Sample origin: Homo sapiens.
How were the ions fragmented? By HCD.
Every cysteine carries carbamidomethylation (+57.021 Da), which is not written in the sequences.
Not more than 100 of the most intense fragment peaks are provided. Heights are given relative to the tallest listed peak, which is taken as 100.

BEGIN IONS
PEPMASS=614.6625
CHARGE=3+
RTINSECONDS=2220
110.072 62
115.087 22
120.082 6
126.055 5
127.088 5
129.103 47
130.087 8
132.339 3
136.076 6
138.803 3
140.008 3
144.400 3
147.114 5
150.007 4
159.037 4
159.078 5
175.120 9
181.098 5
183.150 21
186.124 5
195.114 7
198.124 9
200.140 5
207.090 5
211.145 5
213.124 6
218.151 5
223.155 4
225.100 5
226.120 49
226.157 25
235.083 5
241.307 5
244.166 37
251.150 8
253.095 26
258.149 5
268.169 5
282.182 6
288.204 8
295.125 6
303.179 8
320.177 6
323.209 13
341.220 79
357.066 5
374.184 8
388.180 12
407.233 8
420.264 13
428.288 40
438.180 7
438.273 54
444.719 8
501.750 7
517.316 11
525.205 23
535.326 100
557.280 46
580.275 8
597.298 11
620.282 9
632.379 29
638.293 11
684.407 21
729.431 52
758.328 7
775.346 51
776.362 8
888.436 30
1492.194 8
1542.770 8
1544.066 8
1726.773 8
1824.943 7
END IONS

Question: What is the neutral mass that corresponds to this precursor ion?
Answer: Using (m/z − 1.00728) × 3, the mass is 1840.966 Da.

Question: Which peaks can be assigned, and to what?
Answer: y1 +K at 147.114 | y2 +P at 244.166 | y3 +P at 341.220 | y4 +P at 438.273 | y5 +P at 535.326 | y5++ at 268.169 | y6 +P at 632.379 | y7 +P at 729.431 | b4 at 438.180 | b5 +S at 525.205 | b6 +L at 638.293 | b7 +H at 775.346 | b7++ at 388.180 | b8 +L at 888.436 | b8++ at 444.719 | b10++ +PQ at 557.280 | y1-H2O at 129.103 | y1-NH3 at 130.087 | y2-H2O at 226.157 | y3-H2O at 323.209 | y4-H2O at 420.264 | b6-H2O at 620.282 | b7-NH3 at 758.328 | b11-NH3++ at 597.298 | a2 at 159.078 | int LP-CO at 183.150 | int PP at 195.114 | int PQ-CO at 198.124 | int HS-H2O at 207.090 | int LP at 211.145 | int LH-CO at 223.155 | int HS at 225.100 | int PQ at 226.120 | int LH at 251.150 | imm H at 110.072

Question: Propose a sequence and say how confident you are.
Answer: {"DANHSLHLPQPPPPPPK": "99%"}

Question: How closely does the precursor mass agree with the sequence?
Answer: The theoretical value, m/z 614.6601, yields a relative error of +3.9 ppm.

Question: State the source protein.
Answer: Zinc finger and BTB domain-containing protein 39 (ZBTB39, O15060), residues 192 to 208.